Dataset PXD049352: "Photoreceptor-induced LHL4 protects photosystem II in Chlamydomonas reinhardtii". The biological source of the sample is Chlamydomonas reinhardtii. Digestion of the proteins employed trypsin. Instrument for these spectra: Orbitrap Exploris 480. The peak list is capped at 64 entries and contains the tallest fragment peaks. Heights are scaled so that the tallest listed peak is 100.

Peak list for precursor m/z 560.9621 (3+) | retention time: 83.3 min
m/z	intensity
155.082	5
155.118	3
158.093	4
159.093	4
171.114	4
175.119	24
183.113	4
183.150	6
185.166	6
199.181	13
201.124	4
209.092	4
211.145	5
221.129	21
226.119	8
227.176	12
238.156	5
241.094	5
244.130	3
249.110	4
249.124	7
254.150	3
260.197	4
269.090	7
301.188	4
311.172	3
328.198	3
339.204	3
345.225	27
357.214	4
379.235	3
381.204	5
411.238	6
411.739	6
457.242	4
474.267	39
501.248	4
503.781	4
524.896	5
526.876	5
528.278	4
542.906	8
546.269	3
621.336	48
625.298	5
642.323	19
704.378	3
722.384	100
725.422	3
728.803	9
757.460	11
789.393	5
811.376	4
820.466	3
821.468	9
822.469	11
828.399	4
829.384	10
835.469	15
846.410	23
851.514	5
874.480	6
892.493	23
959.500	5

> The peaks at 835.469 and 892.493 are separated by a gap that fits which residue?
Difference 57.024, in line with glycine (G) (residue mass 57.021).

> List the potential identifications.
DKLGGGNFGITFEGLR - 0.99

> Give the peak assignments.
- y1 +R, 175.119
- y3 +GL, 345.225
- y4 +E, 474.267
- y5 +F, 621.336
- y5(2+), 311.172
- y6 +T, 722.384
- y7 +I, 835.469
- y8 +G, 892.493
- b2 +DK, 244.130
- b3 +L, 357.214
- b6 +GGG, 528.278
- b7 +N, 642.323
- b8 +F, 789.393
- b9 +G, 846.410
- b10 +I, 959.500
- y1-NH3, 158.093
- y3-NH3, 328.198
- y4-NH3, 457.242
- y6-H2O, 704.378
- y8-H2O, 874.480
- b2-H2O, 226.119
- b3-H2O, 339.204
- b7-NH3, 625.298
- b9-H2O, 828.399
- b9-NH3, 829.384
- internal LG, 171.114
- internal TF-CO, 221.129
- internal TF, 249.124

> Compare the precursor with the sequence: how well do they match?
A theoretical m/z of 560.9616 puts the error at +0.8 ppm.

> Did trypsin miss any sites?
The count is 1, after K2.

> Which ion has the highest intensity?
You are looking at y6 at m/z 722.384, which corresponds to the last 6 residues (TFEGLR), charge 1+.

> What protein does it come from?
Protein kinase (STL1, Q84V17), residues 143 to 158; number of other genes with the same peptide: 1.